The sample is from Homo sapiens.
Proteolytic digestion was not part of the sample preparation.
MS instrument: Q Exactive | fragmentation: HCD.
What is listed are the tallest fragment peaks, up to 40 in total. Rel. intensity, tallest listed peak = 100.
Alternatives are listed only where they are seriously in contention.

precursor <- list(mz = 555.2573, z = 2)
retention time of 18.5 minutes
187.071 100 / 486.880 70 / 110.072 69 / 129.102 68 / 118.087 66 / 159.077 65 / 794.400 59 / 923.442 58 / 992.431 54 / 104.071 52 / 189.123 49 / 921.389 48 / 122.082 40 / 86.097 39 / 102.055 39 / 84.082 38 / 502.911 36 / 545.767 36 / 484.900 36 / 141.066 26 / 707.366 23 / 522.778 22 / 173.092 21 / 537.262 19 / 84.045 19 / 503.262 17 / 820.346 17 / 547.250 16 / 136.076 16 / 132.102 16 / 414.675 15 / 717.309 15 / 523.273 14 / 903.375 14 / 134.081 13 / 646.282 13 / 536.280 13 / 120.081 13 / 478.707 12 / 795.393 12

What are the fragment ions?
118.087 is y1 +V, 189.123 is y2 +A, 707.366 is y7, 794.400 is y8 +S, 923.442 is y9 +E, 187.071 is b2 +GE, 646.282 is b6, 820.346 is b8 +SS, 921.389 is b9 +T, 992.431 is b10 +A, 903.375 is b9-H2O, 159.077 is a2, 173.092 is int. TA, 84.045 is imm(E-H2O), 102.055 is imm(E)

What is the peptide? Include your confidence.
GEESSRSSTAV (0.99)

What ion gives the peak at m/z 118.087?
Assignment for m/z 118.087: y1, i.e. the last residue (V), charge 1+.

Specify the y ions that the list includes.
y1, y2, y7, y8 and y9.